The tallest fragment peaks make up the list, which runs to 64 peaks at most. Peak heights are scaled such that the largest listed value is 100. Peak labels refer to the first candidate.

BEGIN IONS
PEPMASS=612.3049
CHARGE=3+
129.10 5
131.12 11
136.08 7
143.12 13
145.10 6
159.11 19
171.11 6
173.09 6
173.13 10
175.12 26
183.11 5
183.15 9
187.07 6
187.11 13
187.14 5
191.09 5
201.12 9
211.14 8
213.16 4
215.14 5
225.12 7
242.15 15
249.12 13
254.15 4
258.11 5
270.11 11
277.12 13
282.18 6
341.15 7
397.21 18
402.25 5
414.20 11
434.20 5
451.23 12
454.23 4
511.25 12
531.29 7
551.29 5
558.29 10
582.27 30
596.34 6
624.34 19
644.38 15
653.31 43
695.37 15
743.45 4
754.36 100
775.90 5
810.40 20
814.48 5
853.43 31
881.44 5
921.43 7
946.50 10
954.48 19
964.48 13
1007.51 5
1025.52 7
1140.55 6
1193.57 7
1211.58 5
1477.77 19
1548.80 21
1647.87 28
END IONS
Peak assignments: 175.12 = y1 +R, 451.23 = y3 +FE, 582.27 = y4 +M, 653.31 = y5 +A, 754.36 = y6 +T, 853.43 = y7 +V, 954.48 = y8 +T, 1025.52 = y9 +A, 1140.55 = y10 +D, 1211.58 = y11 +A, 242.15 = b2 +LQ, 414.20 = b4 +GD, 511.25 = b5 +P, 624.34 = b6 +L, 695.37 = b7 +A, 810.40 = b8 +D, 881.44 = b9 +A, 434.20 = y3-NH3, 1007.51 = y9-H2O, 1193.57 = y11-H2O, 225.12 = b2-NH3, 964.48 = b10-H2O, 596.34 = a6, 145.10 = internal AT-CO, 173.09 = internal AT, 173.13 = internal TV-CO, 183.11 = internal TV-H2O, 183.15 = internal PL-CO, 187.07 = internal AD, 201.12 = internal TV, 211.14 = internal PL, 249.12 = internal FE-CO, 258.11 = internal ADA, 270.11 = internal GDP, 277.12 = internal FE, 282.18 = internal PLA, 397.21 = internal DPLA
Leading candidate: LQGDPLADATVTAMFER
Posterior probability: 99%
Precursor mass error: -0.1 ppm | Matched intensity: 69% | Taxon: Streptomyces rimosus

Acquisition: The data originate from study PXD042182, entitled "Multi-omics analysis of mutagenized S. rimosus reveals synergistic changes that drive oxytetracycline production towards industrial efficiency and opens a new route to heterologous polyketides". Derived from Streptomyces rimosus subsp. rimosus. Digested with trypsin. Instrument | Q Exactive HF. Fragment m/z values are singly charged equivalents where a charge could be assigned, and as recorded otherwise.